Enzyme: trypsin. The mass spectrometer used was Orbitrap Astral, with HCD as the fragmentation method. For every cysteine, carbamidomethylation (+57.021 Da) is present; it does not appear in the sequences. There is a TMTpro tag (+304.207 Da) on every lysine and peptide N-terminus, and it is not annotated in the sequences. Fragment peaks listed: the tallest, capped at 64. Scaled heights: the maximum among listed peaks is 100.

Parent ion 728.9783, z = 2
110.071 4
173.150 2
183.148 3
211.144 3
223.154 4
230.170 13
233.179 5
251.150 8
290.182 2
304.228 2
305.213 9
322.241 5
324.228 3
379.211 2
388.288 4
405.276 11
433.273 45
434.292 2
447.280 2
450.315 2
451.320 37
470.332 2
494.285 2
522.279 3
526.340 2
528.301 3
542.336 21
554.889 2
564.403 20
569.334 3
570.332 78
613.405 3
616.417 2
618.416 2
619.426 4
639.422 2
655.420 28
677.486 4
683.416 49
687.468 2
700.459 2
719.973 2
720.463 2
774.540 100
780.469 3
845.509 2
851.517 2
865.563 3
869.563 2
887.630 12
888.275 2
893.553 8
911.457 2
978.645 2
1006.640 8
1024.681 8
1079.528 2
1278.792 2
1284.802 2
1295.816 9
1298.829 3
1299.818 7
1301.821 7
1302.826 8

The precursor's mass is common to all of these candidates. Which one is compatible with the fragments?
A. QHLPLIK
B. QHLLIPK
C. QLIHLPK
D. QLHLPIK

Answer: A, QHLPLIK.

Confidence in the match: 0.99
Peaks accounted for: 110.07 is Imm-H; 183.15 is int(LP-28); 211.14 is int(LP); 223.15 is int(HL-28); 251.15 is int(HL); 305.21 is tag ion; 324.23 is int(LPL); 405.28 is a1; 433.27 is b1; 434.29 is y1-17; 447.28 is b5^2; 451.32 is y1; 542.34 is a2; 564.40 is y2; 570.33 is b2; 655.42 is a3; 677.49 is y3; 683.42 is b3; 719.97 is parent-18^2; 720.46 is parent-17^2; 774.54 is y4; 780.47 is b4; 865.56 is a5; 887.63 is y5; 893.55 is b5; 978.65 is a6; 1006.64 is b6; 1024.68 is y6